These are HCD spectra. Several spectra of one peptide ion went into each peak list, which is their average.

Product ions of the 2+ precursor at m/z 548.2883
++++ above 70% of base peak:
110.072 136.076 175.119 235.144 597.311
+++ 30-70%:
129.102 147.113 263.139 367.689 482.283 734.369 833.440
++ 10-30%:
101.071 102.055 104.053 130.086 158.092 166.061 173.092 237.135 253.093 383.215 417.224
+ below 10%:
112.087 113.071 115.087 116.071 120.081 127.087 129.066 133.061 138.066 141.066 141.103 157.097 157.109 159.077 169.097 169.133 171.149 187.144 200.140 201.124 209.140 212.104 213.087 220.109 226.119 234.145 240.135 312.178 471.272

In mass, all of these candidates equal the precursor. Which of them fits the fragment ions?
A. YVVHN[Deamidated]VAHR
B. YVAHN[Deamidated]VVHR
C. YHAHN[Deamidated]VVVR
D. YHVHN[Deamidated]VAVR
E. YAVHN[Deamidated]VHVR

Chosen: A (YVVHN[Deamidated]VAHR). Number of matched b and y ions: 10 for A, 5 for B, 1 for C, 1 for D and 1 for E.

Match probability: 99%
Peak annotations: 175.119 y1, 312.178 y2, 383.215 y3, 482.283 y4, 597.311 y5, 734.369 y6, 367.689 y6^2, 833.440 y7, 417.224 y7^2, 263.139 b2, 157.109 y1-H2O, 158.092 y1-NH3, 235.144 a2, 209.140 int(VH-CO), 237.135 int(VH), 253.093 int(HN[Deamidated]), 110.072 Imm-H, 112.087 Imm-R-NH3, 136.076 Imm-Y